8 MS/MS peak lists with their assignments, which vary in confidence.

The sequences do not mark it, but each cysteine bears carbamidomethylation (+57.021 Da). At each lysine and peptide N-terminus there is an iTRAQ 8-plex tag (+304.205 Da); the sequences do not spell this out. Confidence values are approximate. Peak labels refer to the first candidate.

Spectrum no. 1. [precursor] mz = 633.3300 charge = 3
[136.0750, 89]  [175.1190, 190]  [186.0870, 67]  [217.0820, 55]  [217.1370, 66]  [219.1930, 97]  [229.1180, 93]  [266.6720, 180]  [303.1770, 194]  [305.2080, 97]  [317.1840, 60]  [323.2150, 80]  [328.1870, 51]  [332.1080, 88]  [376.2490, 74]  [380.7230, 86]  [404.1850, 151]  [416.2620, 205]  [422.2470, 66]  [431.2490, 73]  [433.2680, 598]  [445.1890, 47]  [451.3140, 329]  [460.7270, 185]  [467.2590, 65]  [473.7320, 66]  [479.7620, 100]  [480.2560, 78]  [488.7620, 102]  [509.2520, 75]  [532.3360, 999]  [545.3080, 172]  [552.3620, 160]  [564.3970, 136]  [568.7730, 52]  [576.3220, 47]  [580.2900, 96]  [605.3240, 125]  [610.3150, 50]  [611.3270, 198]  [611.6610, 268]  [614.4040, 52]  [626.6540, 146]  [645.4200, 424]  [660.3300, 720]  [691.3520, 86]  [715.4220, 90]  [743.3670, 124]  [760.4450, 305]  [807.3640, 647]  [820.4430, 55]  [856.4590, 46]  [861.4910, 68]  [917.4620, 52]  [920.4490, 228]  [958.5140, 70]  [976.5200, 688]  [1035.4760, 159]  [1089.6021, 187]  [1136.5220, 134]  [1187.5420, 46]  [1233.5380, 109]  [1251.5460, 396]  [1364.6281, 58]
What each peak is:
175.1190,y1 +R
303.1770,y2 +Q
416.2620,y3 +L
545.3080,y4 +E
660.3300,y5 +D
807.3640,y6 +M[Oxidation]
404.1850,y6^2
920.4490,y7 +L
460.7270,y7^2
1035.4760,y8 +D
1136.5220,y9 +T
568.7730,y9^2
1251.5460,y10 +D
1364.6281,y11 +I
433.2680,b1 +Q
532.3360,b2 +V
645.4200,b3 +I
760.4450,b4 +D
861.4910,b5 +T
976.5200,b6 +D
1089.6021,b7 +L
743.3670,y6-CH4SO
1187.5420,y10-CH4SO
1233.5380,y10-H2O
958.5140,b6-H2O
611.3270,p-CH4SO^3
626.6540,p-H2O^3
217.0820,int. DT
229.1180,int. ID
328.1870,int. VID
332.1080,int. DTD
445.1890,int. IDTD
611.6610,p-CH4SO^3 iso1
Best hit: QVIDTDLM[Oxidation]DELQR via the M+2 peak [very strong, 99%]

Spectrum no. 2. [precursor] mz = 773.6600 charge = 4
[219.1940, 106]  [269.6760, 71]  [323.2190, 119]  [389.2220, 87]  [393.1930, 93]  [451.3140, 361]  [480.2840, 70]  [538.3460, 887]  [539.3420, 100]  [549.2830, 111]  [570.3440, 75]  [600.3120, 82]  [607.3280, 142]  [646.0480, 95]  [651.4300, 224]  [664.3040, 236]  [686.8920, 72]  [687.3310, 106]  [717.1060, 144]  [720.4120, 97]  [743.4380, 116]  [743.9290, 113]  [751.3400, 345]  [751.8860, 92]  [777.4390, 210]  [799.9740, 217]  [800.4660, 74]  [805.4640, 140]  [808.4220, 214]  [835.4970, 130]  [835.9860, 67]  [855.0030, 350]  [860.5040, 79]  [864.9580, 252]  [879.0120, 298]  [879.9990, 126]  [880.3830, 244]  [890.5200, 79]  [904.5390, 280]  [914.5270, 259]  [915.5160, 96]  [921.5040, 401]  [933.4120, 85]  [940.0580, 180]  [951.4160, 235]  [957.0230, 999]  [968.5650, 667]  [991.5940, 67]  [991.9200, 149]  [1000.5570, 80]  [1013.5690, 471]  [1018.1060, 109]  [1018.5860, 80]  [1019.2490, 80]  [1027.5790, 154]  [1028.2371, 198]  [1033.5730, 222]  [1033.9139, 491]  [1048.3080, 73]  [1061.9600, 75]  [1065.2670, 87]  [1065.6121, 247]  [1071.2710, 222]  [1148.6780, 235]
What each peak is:
393.1930,y3 +AM[Oxidation]R
549.2830,y5 +GV
664.3040,y6 +D
751.3400,y7 +S
880.3830,y8 +E
951.4160,y9 +A
751.8860,b11^2
808.4220,b12^2 +I
864.9580,b13^2 +L
921.5040,b14^2 +L
957.0230,b15^2 +A
1013.5690,b16^2 +L
600.3120,y6-CH4SO
933.4120,y9-H2O
Best hit: DLGQNFVGTEHILLALIAESDGVAM[Oxidation]R via the M+2 peak [strong, 90%]

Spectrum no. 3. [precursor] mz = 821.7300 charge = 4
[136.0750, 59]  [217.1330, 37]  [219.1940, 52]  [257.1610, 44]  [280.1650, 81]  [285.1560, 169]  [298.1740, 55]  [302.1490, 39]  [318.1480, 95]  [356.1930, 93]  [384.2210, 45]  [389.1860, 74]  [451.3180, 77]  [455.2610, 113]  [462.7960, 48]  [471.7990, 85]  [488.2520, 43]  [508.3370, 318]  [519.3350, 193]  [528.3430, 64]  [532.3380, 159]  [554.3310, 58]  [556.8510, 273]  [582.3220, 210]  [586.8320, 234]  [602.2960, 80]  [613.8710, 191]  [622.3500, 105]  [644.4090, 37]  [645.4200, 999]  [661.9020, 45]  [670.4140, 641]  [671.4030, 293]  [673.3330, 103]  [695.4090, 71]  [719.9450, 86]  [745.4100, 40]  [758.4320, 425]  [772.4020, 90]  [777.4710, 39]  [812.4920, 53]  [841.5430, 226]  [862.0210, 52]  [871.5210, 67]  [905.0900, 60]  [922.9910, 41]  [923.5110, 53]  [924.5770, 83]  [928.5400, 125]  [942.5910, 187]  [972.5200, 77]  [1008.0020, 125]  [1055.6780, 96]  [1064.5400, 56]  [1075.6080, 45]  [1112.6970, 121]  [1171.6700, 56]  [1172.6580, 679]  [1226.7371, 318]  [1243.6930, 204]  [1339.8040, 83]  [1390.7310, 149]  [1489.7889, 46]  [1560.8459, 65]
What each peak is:
451.3180,y1 +K
508.3370,y2 +G
671.4030,y3 +Y
758.4320,y4 +S
871.5210,y5 +L
928.5400,y6 +G
1075.6080,y7 +F
1172.6580,y8 +P
586.8320,y8^2
1243.6930,y9 +A
622.3500,y9^2
1390.7310,y10 +M[Oxidation]
1489.7889,y11 +V
745.4100,y11^2
1560.8459,y12 +A
922.9910,y16^2
972.5200,y17^2 +V
532.3380,b2 +NL
645.4200,b3 +I
841.5430,b5 +PV
942.5910,b6 +T
1055.6780,b7 +L
1112.6970,b8 +G
1226.7371,b9 +N
1339.8040,b10 +I
772.4020,y12-NH3^2
924.5770,b6-H2O
280.1650,int. PVT-H2O
285.1560,int. LGN
298.1740,int. PVT
302.1490,int. PFG
318.1480,int. AVM[Oxidation]
384.2210,int. GNIV
389.1860,int. AVM[Oxidation]A
582.3220,int. PVTLGN
136.0750,imm Y
Best hit: NLIPVTLGNIVGGAVAVM[Oxidation]APFGLSYGK via the M+1 peak [very strong, 99%]

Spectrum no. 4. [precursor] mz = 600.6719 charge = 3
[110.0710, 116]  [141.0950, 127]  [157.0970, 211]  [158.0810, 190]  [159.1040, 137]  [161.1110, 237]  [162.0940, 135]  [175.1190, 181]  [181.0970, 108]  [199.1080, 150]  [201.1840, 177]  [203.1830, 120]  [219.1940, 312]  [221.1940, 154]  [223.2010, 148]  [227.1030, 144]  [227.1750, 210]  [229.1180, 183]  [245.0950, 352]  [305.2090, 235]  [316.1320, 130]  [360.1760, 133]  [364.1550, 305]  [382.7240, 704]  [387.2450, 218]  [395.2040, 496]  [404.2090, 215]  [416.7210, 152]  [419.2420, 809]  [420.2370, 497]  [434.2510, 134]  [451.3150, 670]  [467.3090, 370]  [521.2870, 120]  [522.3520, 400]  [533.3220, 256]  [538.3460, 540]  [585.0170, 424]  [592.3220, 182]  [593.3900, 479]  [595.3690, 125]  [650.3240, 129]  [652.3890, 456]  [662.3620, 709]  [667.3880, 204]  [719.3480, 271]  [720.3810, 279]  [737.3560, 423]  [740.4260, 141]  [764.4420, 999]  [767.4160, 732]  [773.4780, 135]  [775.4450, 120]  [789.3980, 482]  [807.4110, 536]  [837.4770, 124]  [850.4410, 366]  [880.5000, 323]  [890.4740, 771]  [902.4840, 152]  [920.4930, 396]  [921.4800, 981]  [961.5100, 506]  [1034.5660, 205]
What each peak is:
451.3150,y1 +K
522.3520,y2 +A
593.3900,y3 +A
740.4260,y4 +M[Oxidation]
837.4770,y5 +P
419.2420,y5^2
420.2370,b1 +D
533.3220,b2 +I
662.3620,b3 +E
775.4450,b4 +I
890.4740,b5 +D
961.5100,b6 +A
773.4780,y5-CH4SO
387.2450,y5-CH4SO^2
316.1320,int. APM[Oxidation]
305.2090,cleaved tag
Best hit: DIEIDAPM[Oxidation]AAK via the M+2 peak [very strong, 98%]

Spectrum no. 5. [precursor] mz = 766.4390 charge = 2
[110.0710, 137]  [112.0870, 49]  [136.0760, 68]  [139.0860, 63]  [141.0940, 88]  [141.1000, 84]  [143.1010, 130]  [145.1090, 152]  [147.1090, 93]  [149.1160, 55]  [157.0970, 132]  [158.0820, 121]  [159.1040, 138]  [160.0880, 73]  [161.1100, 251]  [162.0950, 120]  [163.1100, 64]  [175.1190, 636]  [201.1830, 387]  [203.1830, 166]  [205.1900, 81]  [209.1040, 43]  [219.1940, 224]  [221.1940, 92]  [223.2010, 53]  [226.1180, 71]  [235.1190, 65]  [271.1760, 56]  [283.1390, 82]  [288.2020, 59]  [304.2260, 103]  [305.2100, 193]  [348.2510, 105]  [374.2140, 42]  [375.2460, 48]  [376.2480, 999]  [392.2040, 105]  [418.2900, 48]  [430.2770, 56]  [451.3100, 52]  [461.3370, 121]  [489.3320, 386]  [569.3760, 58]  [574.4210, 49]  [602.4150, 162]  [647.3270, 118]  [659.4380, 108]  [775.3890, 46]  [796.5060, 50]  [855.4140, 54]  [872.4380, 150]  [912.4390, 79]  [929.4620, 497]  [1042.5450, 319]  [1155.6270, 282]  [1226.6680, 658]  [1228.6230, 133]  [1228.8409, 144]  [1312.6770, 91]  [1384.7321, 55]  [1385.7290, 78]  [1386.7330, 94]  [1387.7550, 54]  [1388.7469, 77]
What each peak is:
175.1190,y1 +R
288.2020,y2 +L
430.2770,y4 +AA
647.3270,y6 +GC
775.3890,y7 +Q
872.4380,y8 +P
929.4620,y9 +G
1042.5450,y10 +L
1155.6270,y11 +L
376.2480,b1 +A
489.3320,b2 +L
602.4150,b3 +L
659.4380,b4 +G
271.1760,y2-NH3
855.4140,y8-NH3
912.4390,y9-NH3
348.2510,a1
461.3370,a2
574.4210,a3
226.1180,int. PQ
283.1390,int. GPQ
112.0870,imm R-NH3
305.2100,cleaved tag
Best hit: ALLGPQGCAALR via the M+1 peak [very strong, 99%]

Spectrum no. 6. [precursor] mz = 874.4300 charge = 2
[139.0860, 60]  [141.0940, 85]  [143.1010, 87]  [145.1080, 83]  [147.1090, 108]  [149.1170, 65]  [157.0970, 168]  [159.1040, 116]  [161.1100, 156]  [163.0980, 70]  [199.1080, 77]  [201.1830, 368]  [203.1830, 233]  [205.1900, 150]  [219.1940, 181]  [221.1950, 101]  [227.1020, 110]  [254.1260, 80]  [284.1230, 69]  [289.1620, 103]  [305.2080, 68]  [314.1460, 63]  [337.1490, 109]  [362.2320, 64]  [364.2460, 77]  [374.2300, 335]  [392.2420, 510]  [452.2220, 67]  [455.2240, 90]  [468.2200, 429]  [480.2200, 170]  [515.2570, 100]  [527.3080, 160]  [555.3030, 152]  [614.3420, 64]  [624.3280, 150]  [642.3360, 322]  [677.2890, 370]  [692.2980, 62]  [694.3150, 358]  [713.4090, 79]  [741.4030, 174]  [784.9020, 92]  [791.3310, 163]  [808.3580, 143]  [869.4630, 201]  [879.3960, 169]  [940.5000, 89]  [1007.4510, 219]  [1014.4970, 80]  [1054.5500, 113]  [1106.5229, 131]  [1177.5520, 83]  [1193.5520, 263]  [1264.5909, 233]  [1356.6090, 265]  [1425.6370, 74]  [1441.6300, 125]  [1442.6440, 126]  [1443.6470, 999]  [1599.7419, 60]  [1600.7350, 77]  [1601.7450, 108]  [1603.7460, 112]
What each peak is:
452.2220,y4
694.3150,y6 +P[Oxidation]E
808.3580,y7 +N
879.3960,y8 +A
1007.4510,y9 +Q
1106.5229,y10 +V
1193.5520,y11 +S
1356.6090,y12 +Y
392.2420,b1 +S
555.3030,b2 +Y
642.3360,b3 +S
741.4030,b4 +V
869.4630,b5 +Q
940.5000,b6 +A
1054.5500,b7 +N
677.2890,y6-NH3
791.3310,y7-NH3
624.3280,b3-H2O
364.2460,a1
527.3080,a2
614.3420,a3
713.4090,a4
314.1460,int. QAN
Best hit: SYSVQANP[Oxidation]EGGRY [weak, 50%]; alternatively anything else [weak, 50%]

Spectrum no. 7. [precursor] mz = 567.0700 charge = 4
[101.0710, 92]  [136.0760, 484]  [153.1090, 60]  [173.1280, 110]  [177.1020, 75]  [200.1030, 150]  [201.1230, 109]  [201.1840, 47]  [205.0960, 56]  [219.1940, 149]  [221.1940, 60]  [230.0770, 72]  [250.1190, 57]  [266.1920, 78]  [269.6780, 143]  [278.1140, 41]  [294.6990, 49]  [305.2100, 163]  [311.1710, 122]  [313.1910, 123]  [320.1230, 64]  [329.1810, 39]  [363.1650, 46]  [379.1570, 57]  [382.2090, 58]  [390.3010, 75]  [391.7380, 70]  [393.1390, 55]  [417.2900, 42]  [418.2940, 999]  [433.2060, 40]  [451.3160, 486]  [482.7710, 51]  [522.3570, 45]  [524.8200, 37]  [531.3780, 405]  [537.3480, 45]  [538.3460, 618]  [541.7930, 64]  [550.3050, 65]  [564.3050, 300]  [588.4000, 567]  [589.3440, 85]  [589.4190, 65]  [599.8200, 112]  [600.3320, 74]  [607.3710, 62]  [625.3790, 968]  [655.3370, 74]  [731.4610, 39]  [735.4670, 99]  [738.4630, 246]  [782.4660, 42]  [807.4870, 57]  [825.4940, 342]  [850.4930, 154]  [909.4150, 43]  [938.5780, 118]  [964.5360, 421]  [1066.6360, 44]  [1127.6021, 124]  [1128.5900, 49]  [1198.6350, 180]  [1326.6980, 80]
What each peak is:
451.3160,y1 +K
538.3460,y2 +S
269.6780,y2^2
625.3790,y3 +S
313.1910,y3^2
738.4630,y4 +L
825.4940,y5 +S
938.5780,y6 +L
1066.6360,y7 +Q
418.2940,b1 +L
531.3780,b2 +L
588.4000,b3 +G
735.4670,b4 +F
850.4930,b5 +D
964.5360,b6 +N
1127.6021,b7 +Y
1198.6350,b8 +A
1326.6980,b9 +Q
607.3710,y3-H2O
807.4870,y5-H2O
524.8200,y7-H2O^2
390.3010,a1
173.1280,int. LS-CO
177.1020,int. GF-CO
200.1030,int. AQ
201.1230,int. LS
205.0960,int. GF
230.0770,int. DN
250.1190,int. NY-CO
278.1140,int. NY
311.1710,int. QLS-H2O
320.1230,int. GFD
329.1810,int. QLS
363.1650,int. YAQ
393.1390,int. DNY
433.2060,int. LGFD
101.0710,imm Q
136.0760,imm Y
305.2100,cleaved tag
Best hit: LLGFDNYAQLSLSSK via the M+1 peak [very strong, 98%]

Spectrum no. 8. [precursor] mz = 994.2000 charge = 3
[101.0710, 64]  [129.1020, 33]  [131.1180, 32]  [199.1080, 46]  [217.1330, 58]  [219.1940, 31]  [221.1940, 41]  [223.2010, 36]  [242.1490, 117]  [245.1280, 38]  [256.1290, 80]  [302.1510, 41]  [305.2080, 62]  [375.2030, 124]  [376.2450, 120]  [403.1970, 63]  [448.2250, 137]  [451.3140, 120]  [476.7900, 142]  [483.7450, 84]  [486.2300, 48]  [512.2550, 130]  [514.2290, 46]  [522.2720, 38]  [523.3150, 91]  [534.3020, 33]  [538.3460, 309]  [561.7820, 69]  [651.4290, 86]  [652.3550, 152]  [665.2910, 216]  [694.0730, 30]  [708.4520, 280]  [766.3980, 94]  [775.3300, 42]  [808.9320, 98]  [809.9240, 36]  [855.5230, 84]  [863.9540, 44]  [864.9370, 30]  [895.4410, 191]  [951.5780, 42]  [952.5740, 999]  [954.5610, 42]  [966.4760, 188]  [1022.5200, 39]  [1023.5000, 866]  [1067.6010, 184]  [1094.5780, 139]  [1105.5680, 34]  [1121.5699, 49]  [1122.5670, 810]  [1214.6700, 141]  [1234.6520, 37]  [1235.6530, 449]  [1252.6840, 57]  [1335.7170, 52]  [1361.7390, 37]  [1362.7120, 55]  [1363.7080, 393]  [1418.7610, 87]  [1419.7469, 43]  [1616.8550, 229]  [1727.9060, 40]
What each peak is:
451.3140,y1 +K
538.3460,y2 +S
651.4290,y3 +L
708.4520,y4 +G
855.5230,y5 +F
952.5740,y6 +P
476.7900,y6^2
1067.6010,y7 +D
534.3020,y7^2
1214.6700,y8 +F
1361.7390,y9 +F
1418.7610,y10 +G
1616.8550,y12 +PT
808.9320,y12^2
376.2450,b1 +A
523.3150,b2 +F
652.3550,b3 +E
766.3980,b4 +N
895.4410,b5 +E
966.4760,b6 +A
1023.5000,b7 +G
1122.5670,b8 +V
1235.6530,b9 +I
1363.7080,b10 +Q
1727.9060,y13-NH3
863.9540,y13-H2O^2
1094.5780,a8
1335.7170,a10
199.1080,int. PT
217.1330,int. PF-CO
242.1490,int. IQ
245.1280,int. PF
256.1290,int. PTG
302.1510,int. PFG
403.1970,int. PTGF
665.2910,int. PTGFFD
101.0710,imm Q
Best hit: AFENEAGVIQPTGFFDPFGLSK via the M+1 peak [very strong, 99%]

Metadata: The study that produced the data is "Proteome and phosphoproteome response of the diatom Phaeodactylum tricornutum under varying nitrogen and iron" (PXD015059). The sample was taken from Phaeodactylum tricornutum. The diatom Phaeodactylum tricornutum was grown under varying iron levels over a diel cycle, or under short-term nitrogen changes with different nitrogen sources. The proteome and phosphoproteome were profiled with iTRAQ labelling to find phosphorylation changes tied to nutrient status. Cleaved with trypsin. Acquisition instrument: LTQ Orbitrap Velos.